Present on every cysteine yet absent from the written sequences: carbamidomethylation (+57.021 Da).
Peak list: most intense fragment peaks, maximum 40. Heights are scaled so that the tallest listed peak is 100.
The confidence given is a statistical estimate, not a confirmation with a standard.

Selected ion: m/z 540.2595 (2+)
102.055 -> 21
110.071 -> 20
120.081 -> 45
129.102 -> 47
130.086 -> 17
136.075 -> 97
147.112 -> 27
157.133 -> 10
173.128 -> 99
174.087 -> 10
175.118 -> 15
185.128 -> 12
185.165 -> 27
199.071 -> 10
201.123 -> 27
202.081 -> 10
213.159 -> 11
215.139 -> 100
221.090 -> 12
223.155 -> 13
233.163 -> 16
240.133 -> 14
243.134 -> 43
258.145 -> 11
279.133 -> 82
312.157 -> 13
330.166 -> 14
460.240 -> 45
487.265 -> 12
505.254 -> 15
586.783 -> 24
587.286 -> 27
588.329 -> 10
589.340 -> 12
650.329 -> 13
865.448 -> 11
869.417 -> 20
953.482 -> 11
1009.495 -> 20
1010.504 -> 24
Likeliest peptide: NSDLYGPWK
ID confidence: almost certain, 99%
Formula: C50H70N12O15 | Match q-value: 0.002 | Stretches of unproven order: N1-S2, D3-L4, G6-W8
Fragment ions: y1-H2O 129.10, y1-NH3 130.09, imm. Y 136.08, y1 147.11, a2 174.09, b2 202.08, y4 487.27, y5 650.33

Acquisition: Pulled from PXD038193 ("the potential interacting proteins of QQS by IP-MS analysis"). Source organism: Arabidopsis thaliana. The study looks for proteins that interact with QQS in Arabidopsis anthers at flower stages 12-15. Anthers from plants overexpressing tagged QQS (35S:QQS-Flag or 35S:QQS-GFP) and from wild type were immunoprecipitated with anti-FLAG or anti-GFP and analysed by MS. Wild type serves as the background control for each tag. Sample conditions: material: anthers; time: flower stage 12-15; genotype: QQS overexpression (35S:QQS-GFP); extract: anti-GFP immunoprecipitation. Proteolytic enzyme: trypsin. MS/MS on LTQ, fragmentation by HCD.